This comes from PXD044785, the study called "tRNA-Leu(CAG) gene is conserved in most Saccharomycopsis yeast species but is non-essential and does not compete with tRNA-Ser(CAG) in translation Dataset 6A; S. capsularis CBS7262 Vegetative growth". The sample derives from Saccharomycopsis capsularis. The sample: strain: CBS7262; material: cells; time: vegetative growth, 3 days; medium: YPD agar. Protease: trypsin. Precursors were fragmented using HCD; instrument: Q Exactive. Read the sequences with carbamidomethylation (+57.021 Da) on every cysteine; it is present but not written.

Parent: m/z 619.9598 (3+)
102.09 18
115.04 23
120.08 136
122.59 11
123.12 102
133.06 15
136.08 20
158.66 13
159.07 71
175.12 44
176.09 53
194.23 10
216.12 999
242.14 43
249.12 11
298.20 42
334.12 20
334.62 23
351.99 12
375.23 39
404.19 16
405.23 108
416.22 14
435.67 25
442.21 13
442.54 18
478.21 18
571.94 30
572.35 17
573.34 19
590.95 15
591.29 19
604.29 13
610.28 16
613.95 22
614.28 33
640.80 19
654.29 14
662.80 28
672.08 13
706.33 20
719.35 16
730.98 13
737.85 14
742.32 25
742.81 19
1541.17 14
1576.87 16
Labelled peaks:
175.12 → y1
375.23 → y3
614.28 → y11^2
662.80 → y12^2
719.35 → y13^2
571.94 → y15^3
590.95 → y16^3
654.29 → y12-17^2
613.95 → prec-18^3
120.08 → F immonium
Proposed sequence: SGFELPANIISNSDVTR and a calcium ion in place of two protons (+37.947 Da), position not fixed by the fragments - 35%